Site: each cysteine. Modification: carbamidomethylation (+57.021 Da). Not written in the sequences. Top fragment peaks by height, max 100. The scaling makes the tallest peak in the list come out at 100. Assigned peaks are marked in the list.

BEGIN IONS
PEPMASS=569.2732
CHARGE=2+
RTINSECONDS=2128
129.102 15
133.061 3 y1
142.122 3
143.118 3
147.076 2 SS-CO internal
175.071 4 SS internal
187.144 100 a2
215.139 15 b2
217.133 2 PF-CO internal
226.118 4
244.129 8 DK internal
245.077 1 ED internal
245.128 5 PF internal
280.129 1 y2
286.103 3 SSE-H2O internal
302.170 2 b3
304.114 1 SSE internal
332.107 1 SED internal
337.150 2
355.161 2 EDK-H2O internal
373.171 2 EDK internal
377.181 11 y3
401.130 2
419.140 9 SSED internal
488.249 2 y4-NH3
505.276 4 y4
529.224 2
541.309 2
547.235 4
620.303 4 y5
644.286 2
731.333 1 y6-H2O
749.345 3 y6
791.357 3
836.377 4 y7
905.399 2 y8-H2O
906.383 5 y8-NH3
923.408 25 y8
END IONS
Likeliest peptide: TISSEDKPFN 0.99
Mods: none | Molecular formula: C49H76N12O19 | Error: -2.7 ppm | Matched intensity: 84% | Bond coverage: 8 of 9 | Specificity: one end was not made by the enzyme

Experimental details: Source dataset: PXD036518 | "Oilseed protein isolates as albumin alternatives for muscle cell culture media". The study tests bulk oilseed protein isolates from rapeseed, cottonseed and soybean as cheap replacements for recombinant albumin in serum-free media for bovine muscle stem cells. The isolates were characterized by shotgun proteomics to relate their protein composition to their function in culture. Digestion enzyme: trypsin. Recorded with HCD fragmentation (instrument: Orbitrap Exploris 480).